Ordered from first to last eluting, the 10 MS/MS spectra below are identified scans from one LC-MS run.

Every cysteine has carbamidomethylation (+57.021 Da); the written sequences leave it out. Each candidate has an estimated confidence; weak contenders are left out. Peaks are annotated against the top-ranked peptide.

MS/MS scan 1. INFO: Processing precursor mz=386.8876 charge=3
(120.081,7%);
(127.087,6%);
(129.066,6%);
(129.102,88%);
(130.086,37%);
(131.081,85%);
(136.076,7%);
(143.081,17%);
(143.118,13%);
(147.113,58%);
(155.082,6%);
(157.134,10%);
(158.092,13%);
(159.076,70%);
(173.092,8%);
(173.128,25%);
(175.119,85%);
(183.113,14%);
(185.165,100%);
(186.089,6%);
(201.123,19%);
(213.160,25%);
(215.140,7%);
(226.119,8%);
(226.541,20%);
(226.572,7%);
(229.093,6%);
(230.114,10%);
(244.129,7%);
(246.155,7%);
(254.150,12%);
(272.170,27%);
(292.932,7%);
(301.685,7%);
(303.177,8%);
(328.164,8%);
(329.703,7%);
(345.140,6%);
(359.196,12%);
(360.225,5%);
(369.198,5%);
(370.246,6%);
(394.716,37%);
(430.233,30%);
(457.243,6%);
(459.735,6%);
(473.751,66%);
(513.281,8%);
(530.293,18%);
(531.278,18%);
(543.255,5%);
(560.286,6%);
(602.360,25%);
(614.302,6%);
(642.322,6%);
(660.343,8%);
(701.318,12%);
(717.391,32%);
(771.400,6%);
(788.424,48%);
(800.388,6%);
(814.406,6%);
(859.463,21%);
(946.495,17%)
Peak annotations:
- 147.11: y1
- 360.23: y3
- 602.36: y5
- 301.69: y5++
- 717.39: y6
- 359.20: y6++
- 788.42: y7
- 394.72: y7++
- 859.46: y8
- 430.23: y8++
- 946.50: y9
- 473.75: y9++
- 530.29: y10++
- 213.16: b2
- 457.24: b9++
- 129.10: y1-H2O
- 130.09: y1-NH3
- 771.40: y7-NH3
- 185.17: a2
- 131.08: SA-CO internal
- 143.08: AA internal
- 159.08: SA internal
- 173.13: LS-CO internal
- 183.11: LS-H2O internal
- 201.12: LS internal
- 229.09: NN internal
- 230.11: SAA internal
- 244.13: DK internal
- 328.16: NNV internal
- 345.14: SAAD internal
Best match: VLSAADKNNVK
How sure: confident, 99%
Neutral mass: 1157.641 Da

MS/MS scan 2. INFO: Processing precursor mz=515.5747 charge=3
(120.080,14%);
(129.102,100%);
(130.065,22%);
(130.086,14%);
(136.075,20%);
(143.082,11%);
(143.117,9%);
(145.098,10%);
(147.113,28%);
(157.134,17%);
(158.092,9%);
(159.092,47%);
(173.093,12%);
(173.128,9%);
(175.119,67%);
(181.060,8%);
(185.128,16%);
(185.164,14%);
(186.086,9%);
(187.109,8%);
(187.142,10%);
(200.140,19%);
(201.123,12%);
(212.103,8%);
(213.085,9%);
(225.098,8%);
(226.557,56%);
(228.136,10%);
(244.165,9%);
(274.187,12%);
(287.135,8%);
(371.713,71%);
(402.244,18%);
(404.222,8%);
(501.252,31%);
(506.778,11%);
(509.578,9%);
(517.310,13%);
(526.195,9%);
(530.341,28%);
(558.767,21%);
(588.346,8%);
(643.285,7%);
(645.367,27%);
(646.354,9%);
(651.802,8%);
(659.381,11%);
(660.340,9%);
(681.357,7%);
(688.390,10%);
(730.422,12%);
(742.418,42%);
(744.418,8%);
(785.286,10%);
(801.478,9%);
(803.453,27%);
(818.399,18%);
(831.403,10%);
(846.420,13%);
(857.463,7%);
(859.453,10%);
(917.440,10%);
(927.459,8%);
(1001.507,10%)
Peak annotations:
- 175.12: y1
- 274.19: y2
- 402.24: y3
- 530.34: y4
- 645.37: y5
- 742.42: y6
- 371.71: y6++
- 1001.51: y9
- 501.25: y9++
- 558.77: y10++
- 651.80: y11++
- 158.09: y1-NH3
- 643.29: y11-NH3++
- 225.10: b2-H2O
- 785.29: b7-H2O
- 159.09: imm. W
Best match: QNWDSGDPDKQVR
How sure: confident, 99%
Neutral mass: 1543.702 Da

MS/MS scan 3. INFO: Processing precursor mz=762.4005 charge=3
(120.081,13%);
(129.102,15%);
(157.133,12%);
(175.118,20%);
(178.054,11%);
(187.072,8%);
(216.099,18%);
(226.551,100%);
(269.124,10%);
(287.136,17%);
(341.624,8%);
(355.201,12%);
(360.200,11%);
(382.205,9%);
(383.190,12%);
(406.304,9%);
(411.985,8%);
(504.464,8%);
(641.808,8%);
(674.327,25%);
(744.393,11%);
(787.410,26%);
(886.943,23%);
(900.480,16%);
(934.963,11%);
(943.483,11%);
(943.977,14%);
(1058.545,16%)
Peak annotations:
- 175.12: y1
- 360.20: y3
- 674.33: y6
- 787.41: y7
- 900.48: y8
- 1058.55: y10
- 886.94: y17++
- 943.48: y18++
- 216.10: b2
- 287.14: b3
- 934.96: y18-NH3++
- 269.12: b3-H2O
- 382.21: b4-H2O
- 383.19: b4-NH3
- 187.07: EG internal
- 943.98: y18++ 13C
Best match: QSAILSAEGNKQSAILNAEGQR
How sure: probable, 90%
Neutral mass: 2284.180 Da

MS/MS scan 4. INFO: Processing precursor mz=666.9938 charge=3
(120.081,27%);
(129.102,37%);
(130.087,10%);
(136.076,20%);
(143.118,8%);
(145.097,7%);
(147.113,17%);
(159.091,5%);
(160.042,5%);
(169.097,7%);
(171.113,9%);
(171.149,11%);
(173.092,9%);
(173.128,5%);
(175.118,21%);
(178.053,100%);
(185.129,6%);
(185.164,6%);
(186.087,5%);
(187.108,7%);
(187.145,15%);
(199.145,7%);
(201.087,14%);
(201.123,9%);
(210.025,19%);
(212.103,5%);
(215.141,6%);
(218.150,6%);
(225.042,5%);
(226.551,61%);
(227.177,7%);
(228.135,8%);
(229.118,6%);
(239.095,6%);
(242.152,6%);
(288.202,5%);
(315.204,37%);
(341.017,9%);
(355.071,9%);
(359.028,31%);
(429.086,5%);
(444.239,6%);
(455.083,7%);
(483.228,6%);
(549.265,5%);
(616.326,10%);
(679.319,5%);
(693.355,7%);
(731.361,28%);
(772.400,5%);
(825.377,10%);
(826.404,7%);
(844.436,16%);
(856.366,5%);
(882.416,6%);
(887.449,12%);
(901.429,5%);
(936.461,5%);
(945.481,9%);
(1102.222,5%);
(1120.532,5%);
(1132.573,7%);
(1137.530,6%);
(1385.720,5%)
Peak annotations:
- 147.11: y1
- 218.15: y2
- 315.20: y3
- 444.24: y4
- 616.33: y6
- 731.36: y7
- 844.44: y8
- 945.48: y9
- 549.27: b5
- 825.38: b7
- 882.42: b8
- 129.10: y1-H2O
- 130.09: y1-NH3
- 201.12: y2-NH3
- 679.32: b6-NH3
- 483.23: b9-H2O++
- 1137.53: b11-H2O
- 120.08: imm. F
Best match: GSFKEFEGTATIDTAEPAK
How sure: confident, 99%
Neutral mass: 1997.960 Da

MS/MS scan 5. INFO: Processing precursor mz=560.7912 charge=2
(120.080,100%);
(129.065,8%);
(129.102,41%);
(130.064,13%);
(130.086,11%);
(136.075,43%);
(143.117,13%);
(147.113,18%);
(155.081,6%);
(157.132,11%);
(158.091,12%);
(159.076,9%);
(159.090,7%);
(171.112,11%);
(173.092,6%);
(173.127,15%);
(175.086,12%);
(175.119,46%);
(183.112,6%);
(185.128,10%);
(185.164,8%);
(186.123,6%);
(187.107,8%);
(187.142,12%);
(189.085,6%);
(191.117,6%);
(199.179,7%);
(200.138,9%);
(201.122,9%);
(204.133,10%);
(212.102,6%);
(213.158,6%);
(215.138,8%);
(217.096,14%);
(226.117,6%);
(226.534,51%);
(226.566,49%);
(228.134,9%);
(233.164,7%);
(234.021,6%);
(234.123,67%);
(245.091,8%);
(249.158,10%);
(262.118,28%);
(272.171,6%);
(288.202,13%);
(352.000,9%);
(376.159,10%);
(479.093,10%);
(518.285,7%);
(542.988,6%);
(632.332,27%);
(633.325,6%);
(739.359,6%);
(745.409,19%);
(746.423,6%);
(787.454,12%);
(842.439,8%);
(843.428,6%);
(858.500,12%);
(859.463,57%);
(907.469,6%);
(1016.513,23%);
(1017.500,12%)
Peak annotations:
- 175.12: y1
- 288.20: y2
- 518.29: y4
- 632.33: y5
- 745.41: y6
- 859.46: y7
- 262.12: b2
- 376.16: b3
- 158.09: y1-NH3
- 842.44: y7-NH3
- 245.09: b2-NH3
- 234.12: a2
- 120.08: imm. F
Best match: NFNINTELR
How sure: confident, 99%
Neutral mass: 1119.568 Da

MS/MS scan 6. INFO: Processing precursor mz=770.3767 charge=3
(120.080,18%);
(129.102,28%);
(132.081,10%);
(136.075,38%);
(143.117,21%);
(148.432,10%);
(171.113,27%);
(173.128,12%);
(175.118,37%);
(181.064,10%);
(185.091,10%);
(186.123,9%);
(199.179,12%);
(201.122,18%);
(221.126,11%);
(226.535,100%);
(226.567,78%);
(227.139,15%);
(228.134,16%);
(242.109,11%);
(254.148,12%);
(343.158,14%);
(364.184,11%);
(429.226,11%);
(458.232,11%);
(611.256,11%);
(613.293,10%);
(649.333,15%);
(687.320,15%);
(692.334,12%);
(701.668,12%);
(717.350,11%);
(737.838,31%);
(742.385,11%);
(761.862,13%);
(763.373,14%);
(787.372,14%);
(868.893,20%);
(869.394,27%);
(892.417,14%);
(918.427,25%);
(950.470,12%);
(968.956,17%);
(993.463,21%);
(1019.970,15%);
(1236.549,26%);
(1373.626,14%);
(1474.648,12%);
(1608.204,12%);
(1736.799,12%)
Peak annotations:
- 175.12: y1
- 692.33: y6
- 763.37: y7
- 892.42: y8
- 993.46: y9
- 1236.55: y11
- 1373.63: y12
- 687.32: y12++
- 1474.65: y13
- 737.84: y13++
- 787.37: y14++
- 1736.80: y15
- 868.89: y15++
- 918.43: y16++
- 968.96: y17++
- 171.11: b2
- 254.15: b3-H2O
- 143.12: a2
- 173.13: TV-CO internal
- 201.12: TV internal
- 364.18: TVY internal
- 136.08: imm. Y
- 869.39: y15++ 13C
Best match: LGTTTVYVTHDQTEAMTLGDR
How sure: confident, 99%
Neutral mass: 2308.108 Da

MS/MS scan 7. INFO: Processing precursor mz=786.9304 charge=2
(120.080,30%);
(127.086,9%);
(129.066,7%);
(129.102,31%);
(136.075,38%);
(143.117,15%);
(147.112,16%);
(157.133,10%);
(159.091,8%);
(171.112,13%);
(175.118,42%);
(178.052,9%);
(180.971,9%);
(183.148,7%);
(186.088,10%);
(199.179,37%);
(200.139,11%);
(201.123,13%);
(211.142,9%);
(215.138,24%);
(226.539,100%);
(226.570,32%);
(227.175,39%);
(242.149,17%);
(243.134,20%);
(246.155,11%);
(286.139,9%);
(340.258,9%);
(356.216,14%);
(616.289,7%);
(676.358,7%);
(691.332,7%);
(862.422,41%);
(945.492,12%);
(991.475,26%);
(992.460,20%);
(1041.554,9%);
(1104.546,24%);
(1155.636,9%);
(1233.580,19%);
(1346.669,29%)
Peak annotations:
- 175.12: y1
- 246.16: y2
- 676.36: y6
- 862.42: y8
- 991.48: y9
- 1104.55: y10
- 1233.58: y11
- 1346.67: y12
- 227.18: b2
- 340.26: b3
- 199.18: a2
- 356.22: ILE internal
Best match: LILEIEGETVTEAR
How sure: confident, 98%
Neutral mass: 1571.846 Da

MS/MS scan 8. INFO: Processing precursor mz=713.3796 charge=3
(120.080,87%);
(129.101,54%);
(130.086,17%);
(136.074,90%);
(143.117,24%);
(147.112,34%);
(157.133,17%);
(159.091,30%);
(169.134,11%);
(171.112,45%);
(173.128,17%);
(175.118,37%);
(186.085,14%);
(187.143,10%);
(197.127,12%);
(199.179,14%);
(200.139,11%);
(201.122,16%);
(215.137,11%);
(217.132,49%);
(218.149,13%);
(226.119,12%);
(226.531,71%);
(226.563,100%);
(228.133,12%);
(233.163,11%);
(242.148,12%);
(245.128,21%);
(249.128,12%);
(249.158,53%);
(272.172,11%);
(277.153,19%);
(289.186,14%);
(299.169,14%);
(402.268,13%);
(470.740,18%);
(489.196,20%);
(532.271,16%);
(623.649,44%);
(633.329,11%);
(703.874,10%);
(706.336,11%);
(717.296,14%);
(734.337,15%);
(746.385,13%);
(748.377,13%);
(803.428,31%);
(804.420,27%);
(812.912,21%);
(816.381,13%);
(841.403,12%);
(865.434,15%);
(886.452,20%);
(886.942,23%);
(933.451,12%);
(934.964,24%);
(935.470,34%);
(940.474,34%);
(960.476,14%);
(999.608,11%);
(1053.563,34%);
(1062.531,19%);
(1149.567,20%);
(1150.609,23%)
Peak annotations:
- 147.11: y1
- 218.15: y2
- 289.19: y3
- 402.27: y4
- 803.43: y8
- 940.47: y9
- 470.74: y9++
- 1053.56: y10
- 748.38: y14++
- 812.91: y15++
- 886.45: y16++
- 934.96: y17++
- 623.65: y17+++
- 171.11: b2
- 129.10: y1-H2O
- 130.09: y1-NH3
- 200.14: y2-H2O
- 201.12: y2-NH3
- 143.12: a2
- 489.20: PFED internal
- 120.08: imm. F
- 935.47: y17++ 13C
Best match: LGVPFEDVEVLHGDTQIAAK
How sure: confident, 99%
Neutral mass: 2137.117 Da

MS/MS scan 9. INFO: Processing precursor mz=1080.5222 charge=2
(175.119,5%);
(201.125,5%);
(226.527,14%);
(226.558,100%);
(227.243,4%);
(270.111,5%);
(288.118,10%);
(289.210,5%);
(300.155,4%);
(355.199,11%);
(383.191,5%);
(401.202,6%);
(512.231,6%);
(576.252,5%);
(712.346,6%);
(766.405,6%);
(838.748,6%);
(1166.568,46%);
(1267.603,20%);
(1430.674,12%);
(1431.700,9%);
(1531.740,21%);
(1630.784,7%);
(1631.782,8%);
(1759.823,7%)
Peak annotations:
- 175.12: y1
- 766.41: y6
- 1166.57: y10
- 1267.60: y11
- 1430.67: y12
- 1531.74: y13
- 1630.78: y14
- 1759.82: y15
- 288.12: b3
- 401.20: b4
- 270.11: b3-H2O
- 383.19: b4-H2O
- 512.23: b5-H2O
- 712.35: b7-H2O
- 300.16: GIE internal
- 1631.78: y14 13C
Best match: ETGIEVTYTPSTDFTTEIR
How sure: confident, 99%
Neutral mass: 2159.030 Da

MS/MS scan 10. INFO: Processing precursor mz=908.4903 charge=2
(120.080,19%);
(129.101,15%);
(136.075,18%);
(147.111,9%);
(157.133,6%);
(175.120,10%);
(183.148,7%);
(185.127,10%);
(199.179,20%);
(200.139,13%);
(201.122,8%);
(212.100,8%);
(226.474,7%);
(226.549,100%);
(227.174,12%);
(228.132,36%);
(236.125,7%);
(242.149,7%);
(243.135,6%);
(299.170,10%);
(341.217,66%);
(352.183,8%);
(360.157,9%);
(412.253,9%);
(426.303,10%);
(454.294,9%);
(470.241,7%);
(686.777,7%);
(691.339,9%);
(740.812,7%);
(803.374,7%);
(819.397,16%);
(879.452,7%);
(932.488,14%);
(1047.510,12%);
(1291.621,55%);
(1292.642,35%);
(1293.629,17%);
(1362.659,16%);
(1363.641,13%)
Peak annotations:
- 147.11: y1
- 691.34: y6
- 819.40: y8
- 932.49: y9
- 1047.51: y10
- 1291.62: y12
- 1362.66: y13
- 227.17: b2
- 341.22: b3
- 454.29: b4
- 129.10: y1-H2O
- 199.18: a2
- 426.30: a4
- 242.15: IGA internal
- 299.17: NIA internal
- 412.25: INIA internal
- 120.08: imm. F
Best match: IINIAPFDIGAMANVEK
How sure: confident, 99%
Neutral mass: 1814.966 Da

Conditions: Cleaved with trypsin. Acquisition instrument: Orbitrap Exploris 480.